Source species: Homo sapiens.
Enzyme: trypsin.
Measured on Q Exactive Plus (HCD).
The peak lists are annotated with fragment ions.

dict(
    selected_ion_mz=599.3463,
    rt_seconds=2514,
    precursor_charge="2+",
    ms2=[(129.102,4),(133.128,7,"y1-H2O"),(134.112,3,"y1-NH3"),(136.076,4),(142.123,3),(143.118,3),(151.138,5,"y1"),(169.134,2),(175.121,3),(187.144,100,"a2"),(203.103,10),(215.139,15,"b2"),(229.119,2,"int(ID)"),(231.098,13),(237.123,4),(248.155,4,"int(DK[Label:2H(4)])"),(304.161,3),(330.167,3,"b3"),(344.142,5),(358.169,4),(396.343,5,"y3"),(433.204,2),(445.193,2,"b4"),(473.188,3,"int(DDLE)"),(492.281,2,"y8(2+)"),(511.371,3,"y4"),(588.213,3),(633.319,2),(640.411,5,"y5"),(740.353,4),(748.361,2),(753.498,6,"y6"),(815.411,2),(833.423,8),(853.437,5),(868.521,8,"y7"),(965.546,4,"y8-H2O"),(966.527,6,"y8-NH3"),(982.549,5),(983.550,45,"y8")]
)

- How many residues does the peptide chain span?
  Length: 10 residues.

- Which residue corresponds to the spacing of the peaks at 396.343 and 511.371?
  The gap comes to 115.028. The residue that fits is aspartate (D), residue mass 115.027.

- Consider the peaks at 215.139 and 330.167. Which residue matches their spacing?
  They sit 115.028 apart, and that matches aspartate (D) (residue mass 115.027).

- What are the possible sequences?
  - TIDDLEDK[Label:2H(4)]LK[Label:2H(4)], 99%

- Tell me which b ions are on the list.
  b2, b3 and b4.

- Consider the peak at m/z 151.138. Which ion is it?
  Ion y1 is the peak at m/z 151.138: the last residue (K), charge 1+.

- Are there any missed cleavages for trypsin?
  None.

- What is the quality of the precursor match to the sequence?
  Computed m/z 599.3443, giving +3.4 ppm error.